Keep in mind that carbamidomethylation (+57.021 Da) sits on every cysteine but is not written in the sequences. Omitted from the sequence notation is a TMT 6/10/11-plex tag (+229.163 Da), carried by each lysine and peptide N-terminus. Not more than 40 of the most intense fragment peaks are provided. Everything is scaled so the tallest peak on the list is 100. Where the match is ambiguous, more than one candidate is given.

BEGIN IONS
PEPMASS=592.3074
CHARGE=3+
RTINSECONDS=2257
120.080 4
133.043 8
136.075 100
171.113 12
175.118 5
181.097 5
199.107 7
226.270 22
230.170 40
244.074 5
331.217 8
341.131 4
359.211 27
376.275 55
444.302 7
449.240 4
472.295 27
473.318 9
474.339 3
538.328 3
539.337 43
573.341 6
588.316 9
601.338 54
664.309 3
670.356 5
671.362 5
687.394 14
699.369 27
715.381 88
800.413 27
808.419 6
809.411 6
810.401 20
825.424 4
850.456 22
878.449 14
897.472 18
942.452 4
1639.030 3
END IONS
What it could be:
#1 EIENYPTCYK | very strong
PTMs: only the fixed ones
Precursor mass error: -0.5 ppm
Intensity explained: 82%
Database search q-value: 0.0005
From protein: Gamma-soluble NSF attachment protein (NAPG, Q99747)
Protein's organism: Homo sapiens
Order not shown by the fragments: none
Fragment annotation:
133.043 Imm-C(cam)
136.075 Imm-Y
171.113 int. PT-CO
181.097 int. PT-H2O
199.107 int. PT
230.170 intact tag
331.217 a1
359.211 b1
376.275 y1
444.302 a2
449.240 y5++
472.295 b2
539.337 y2
573.341 a3
601.338 b3
699.369 y3
715.381 b4
800.413 y4
850.456 a5
878.449 b5
897.472 y5

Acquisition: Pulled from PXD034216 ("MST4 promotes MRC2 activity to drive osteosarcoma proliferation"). The origin of the sample is Homo sapiens. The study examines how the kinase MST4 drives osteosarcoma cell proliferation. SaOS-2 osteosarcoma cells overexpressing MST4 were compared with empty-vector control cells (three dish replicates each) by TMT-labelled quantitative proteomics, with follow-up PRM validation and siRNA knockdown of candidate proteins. Sample conditions: strain: SaOS-2; material: osteosarcoma cells; tmt mix: MST4 overexpression and empty vector control, three replicates each. Proteins were digested with trypsin. Recorded with HCD fragmentation (instrument: Orbitrap Fusion).